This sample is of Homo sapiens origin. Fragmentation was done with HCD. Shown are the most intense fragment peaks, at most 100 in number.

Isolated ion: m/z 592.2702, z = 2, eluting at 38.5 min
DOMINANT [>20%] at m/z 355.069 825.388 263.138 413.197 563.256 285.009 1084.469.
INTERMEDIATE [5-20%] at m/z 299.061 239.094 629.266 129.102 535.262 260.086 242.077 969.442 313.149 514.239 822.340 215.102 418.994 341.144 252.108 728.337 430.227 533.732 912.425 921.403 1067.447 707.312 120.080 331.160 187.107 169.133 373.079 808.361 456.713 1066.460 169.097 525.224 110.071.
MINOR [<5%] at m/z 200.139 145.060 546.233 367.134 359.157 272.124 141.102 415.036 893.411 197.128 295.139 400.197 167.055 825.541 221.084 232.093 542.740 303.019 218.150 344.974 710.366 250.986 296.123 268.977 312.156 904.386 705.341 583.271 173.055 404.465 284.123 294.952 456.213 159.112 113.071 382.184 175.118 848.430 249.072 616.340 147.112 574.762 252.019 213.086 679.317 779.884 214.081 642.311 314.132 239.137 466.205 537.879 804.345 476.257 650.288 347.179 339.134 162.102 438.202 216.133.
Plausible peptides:
1) VN(deam)GSPVDNHPF (prob. 0.99)
Modified residues: deamidation on N2 | Chemical formula: C52H74N14O18 | Error: -4.0 ppm | Matched intensity: 50% | Species: Homo sapiens | Precursor neutral mass: 1182.526 Da | Residues whose order the peaks leave open: P10-F11
Peak annotations:
imm H 110.071
imm F 120.080
a2 187.107
b2 215.102
int N(deam)GS-H2O 242.077
int N(deam)GS 260.086
y2 263.138
b3 272.124
int PVD 312.156
a4 331.160
b4-H2O 341.144
b4 359.157
int DNH 367.134
y3-H2O 382.184
y3 400.197
y7++ 413.197
b5-H2O 438.202
b5 456.213
y8++ 456.713
int VDNH 466.205
y4 514.239
y10-H2O++ 533.732
y10++ 542.740
int PVDNH 563.256
prec-H2O++ 583.271
y5 629.266
y6 728.337
y7-NH3 808.361
y7 825.388
a9 893.411
b9-NH3 904.386
y8 912.425
b9 921.403
y9 969.442
y10-H2O 1066.460
y10-NH3 1067.447
y10 1084.469